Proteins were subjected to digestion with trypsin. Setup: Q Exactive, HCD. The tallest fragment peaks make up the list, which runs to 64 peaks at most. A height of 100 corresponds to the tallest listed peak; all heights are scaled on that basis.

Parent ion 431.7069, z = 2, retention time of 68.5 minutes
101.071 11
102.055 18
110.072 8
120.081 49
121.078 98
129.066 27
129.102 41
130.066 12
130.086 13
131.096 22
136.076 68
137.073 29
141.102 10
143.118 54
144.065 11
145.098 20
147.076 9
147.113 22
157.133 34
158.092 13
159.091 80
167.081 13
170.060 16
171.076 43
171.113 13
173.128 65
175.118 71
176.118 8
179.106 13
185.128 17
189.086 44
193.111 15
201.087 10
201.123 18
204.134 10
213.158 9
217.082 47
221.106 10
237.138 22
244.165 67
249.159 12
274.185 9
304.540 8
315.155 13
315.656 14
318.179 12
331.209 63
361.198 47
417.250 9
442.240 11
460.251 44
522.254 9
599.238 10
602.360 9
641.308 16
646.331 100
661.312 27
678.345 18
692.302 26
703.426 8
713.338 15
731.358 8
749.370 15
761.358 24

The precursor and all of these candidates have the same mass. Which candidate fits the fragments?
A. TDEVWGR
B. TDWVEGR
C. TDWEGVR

C
Matches (b and y ions) = 4 for A, 5 for B and 7 for C.

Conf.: 99%
Annotated peaks: 102.055 [imm. E]; 158.092 [y_1-NH3]; 159.091 [imm. W]; 175.118 [y_1]; 189.086 [a_2]; 217.082 [b_2]; 274.185 [y_2]; 315.155 [y_5-NH3^2+]; 331.209 [y_3]; 442.240 [y_4-H2O]; 460.251 [y_4]; 646.331 [y_5]; 761.358 [y_6]